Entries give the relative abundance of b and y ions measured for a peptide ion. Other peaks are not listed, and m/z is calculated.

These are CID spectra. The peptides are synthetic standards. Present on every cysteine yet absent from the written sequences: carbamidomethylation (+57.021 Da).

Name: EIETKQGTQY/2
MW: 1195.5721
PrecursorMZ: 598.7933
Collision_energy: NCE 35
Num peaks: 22
182.0812 33 y1
243.1339 23 b2
310.1397 49 y2
362.6848 2 y6++
365.1925 1 b6++
372.1765 15 b3
393.7032 4 b7++
411.1874 19 y3
413.2087 10 y7++
444.2271 8 b8++
468.2089 54 y4
473.2242 21 b4
477.7300 51 y8++
508.2564 83 b9++
534.2720 9 y9++
724.3624 93 y6
729.3777 15 b6
786.3992 13 b7
825.4101 100 y7
887.4469 30 b8
954.4527 95 y8
1015.5055 17 b9

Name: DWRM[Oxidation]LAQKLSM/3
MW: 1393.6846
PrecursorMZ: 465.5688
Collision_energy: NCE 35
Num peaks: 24
150.0583 15 y1
229.6110 2 b3++
237.0903 9 y2
302.1135 8 b2
303.6676 8 y5++
339.1862 5 y6++
350.1744 4 y3
359.6707 22 b5++
395.7282 100 y7++
458.2146 3 b3
459.2185 4 b7++
478.2694 10 y4
523.2660 4 b8++
547.2964 31 y9++
579.8080 30 b9++
605.2501 8 b4
606.3279 90 y5
623.3240 80 b10++
640.3361 4 y10++
677.3651 20 y6
718.3341 8 b5
789.3712 5 b6
790.4492 2 y7
917.4298 4 b7

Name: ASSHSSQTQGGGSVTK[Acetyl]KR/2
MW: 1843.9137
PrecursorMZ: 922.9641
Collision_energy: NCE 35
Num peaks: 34
303.2139 2 y2
383.1674 6 b4
470.1994 9 b5
473.3195 9 y3
557.2314 6 b6
574.3671 19 y4
673.4355 6 y5
685.2900 9 b7
686.8080 2 b15++
688.3680 1 y13++
731.8840 15 y14++
760.4676 4 y6
786.3376 6 b8
800.4135 16 y15++
817.4890 16 y7
835.9083 5 b17++
843.9295 34 y16++
874.5105 19 y8
887.4456 9 y17++
914.3962 100 b9
931.5320 32 y9
971.4177 6 b10
1028.4392 5 b11
1059.5906 22 y10
1085.4607 3 b12
1160.6382 32 y11
1172.4927 4 b13
1271.5610 12 b14
1288.6968 12 y12
1372.6088 5 b15
1375.7288 29 y13
1462.7609 17 y14
1542.7142 3 b16
1670.8092 12 b17

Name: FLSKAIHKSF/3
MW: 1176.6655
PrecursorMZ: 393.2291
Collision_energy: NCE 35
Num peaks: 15
166.0863 5 y1
253.1183 3 y2
259.6397 4 y4++
261.1598 11 b2
316.1818 3 y5++
351.7003 3 y6++
381.2133 7 y3
415.7478 3 y7++
459.2638 100 y8++
463.2845 4 b8++
476.2867 1 b4
506.8005 14 b9++
515.8058 39 y9++
518.2722 5 y4
702.3933 4 y6

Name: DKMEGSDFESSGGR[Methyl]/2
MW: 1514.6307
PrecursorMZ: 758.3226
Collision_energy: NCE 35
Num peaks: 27
244.1292 7 b2
303.1775 3 y3
375.1697 13 b3
390.2096 6 y4
455.6842 1 b8++
477.2416 34 y5
478.2094 7 y9++
504.2122 16 b4
520.2055 2 b9++
561.2337 4 b5
571.2415 2 y11++
606.2842 18 y6
607.2375 4 b11++
636.7617 9 y12++
648.2657 8 b6
700.8091 65 y13++
753.3526 29 y7
868.3795 24 y8
910.3611 3 b8
955.4116 19 y9
1012.4330 100 y10
1039.4037 10 b9
1126.4358 2 b10
1141.4756 57 y11
1213.4678 2 b11
1272.5161 53 y12
1327.5107 3 b13

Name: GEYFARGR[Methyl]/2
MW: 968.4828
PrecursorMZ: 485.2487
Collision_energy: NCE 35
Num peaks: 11
187.0713 3 b2
189.1346 2 y1
246.1561 4 y2
310.6850 5 y5++
350.1347 5 b3
392.2166 100 y6++
456.7379 15 y7++
473.2943 3 y4
620.3627 2 y5
724.3413 3 b6
781.3628 4 b7

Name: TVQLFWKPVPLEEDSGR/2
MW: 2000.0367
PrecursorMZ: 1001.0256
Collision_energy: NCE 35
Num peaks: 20
319.1725 5 y3
329.1819 3 b3
434.1994 2 y4
442.2660 3 b4
563.2420 3 y5
589.3344 4 b5
775.4138 8 b6
780.3963 3 y13++
836.9383 4 y14++
900.9676 5 y15++
902.4214 20 y8
903.5087 9 b7
1098.5426 100 y10
1099.6299 62 b9
1226.6376 27 y11
1412.7168 19 y12
1438.8093 2 b12
1559.7853 6 y13
1672.8694 1 y14
1682.8788 5 b14

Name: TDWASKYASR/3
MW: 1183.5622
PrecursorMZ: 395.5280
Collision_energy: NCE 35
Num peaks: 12
217.0819 14 b2
248.6293 2 y4++
262.1510 3 y2
312.6768 3 y5++
333.1881 5 y3
345.1663 3 b6++
356.1928 4 y6++
474.1983 1 b4
484.7511 100 y8++
496.2514 7 y4
542.2645 8 y9++
561.2303 1 b5

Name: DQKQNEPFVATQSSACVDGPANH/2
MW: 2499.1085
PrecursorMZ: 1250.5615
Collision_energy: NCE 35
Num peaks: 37
372.1878 3 b3
438.2096 8 y4
495.2310 89 y5
500.2463 12 b4
610.2579 19 y6
614.2892 4 b5
629.8068 1 b11++
707.8044 3 y14++
709.3264 15 y7
743.3318 25 b6
830.8729 1 y16++
869.3571 24 y8
879.3992 3 y17++
940.3942 16 y9
987.4531 8 b8
1027.4261 24 y10
1064.9713 4 y20++
1086.5215 45 b9
1114.4583 48 y11
1116.0052 11 b21++
1129.0188 33 y21++
1157.5586 33 b10
1173.0267 11 b22++
1193.0481 43 y22++
1258.6062 4 b11
1343.5645 64 y13
1386.6648 19 b12
1414.6016 99 y14
1473.6969 11 b13
1513.6699 25 y15
1560.7289 7 b14
1631.7660 13 b15
1660.7384 4 y16
1757.7911 100 y17
1791.7966 4 b16
1886.8337 9 y18
1890.8651 28 b17

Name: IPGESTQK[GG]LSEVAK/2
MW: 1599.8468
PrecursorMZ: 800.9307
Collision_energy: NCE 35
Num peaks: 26
317.2183 3 y3
397.2082 3 b4
446.2609 2 y4
484.2402 2 b5
533.2930 11 y5
559.3142 1 y9++
585.2878 1 b6
602.8303 2 y10++
646.3770 9 y6
667.3515 2 y11++
692.3594 1 b12++
695.8622 14 y12++
713.3464 4 b7
727.8779 4 b13++
744.3887 100 y13++
888.5149 7 y7
955.4843 6 b8
1016.5735 3 y8
1068.5684 6 b9
1117.6212 6 y9
1155.6005 1 b10
1204.6532 10 y10
1284.6431 3 b11
1383.7114 5 b12
1390.7173 6 y12
1454.7485 3 b13